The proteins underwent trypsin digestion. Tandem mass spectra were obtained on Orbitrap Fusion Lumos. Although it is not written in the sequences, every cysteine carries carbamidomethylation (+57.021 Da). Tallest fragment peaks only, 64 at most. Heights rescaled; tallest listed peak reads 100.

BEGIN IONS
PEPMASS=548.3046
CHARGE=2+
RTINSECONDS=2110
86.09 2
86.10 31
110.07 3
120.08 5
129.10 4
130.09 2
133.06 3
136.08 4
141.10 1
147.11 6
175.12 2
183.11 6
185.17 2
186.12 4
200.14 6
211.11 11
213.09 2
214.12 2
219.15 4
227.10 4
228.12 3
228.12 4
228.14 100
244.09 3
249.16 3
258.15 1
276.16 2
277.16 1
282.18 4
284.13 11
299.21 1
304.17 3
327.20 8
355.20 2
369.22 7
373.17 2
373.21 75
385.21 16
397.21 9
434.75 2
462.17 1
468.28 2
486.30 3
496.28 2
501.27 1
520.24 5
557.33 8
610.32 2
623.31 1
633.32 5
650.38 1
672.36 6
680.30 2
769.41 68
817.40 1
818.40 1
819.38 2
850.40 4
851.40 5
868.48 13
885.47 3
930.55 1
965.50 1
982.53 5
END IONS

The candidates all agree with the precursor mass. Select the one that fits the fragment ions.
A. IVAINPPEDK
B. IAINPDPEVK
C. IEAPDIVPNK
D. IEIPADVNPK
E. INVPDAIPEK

E, i.e. INVPDAIPEK.

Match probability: 99%
Assignments: 86.10 L/I immonium, 129.10 y1-H2O, 130.09 y1-NH3, 147.11 y1, 186.12 int(NV-CO), 200.14 a2, 211.11 b2-NH3, 213.09 int(PD), 214.12 int(NV), 227.10 int(PE), 228.14 b2, 258.15 y2-H2O, 276.16 y2, 282.18 int(AIP), 284.13 int(PDA), 299.21 a3, 327.20 b3, 355.20 y3-H2O, 373.21 y3, 385.21 y7++, 397.21 int(PDAI), 434.75 y8++, 468.28 y4-H2O, 486.30 y4, 557.33 y5, 610.32 b6, 623.31 int(PDAIPE), 672.36 y6, 769.41 y7, 868.48 y8, 965.50 y9-NH3, 982.53 y9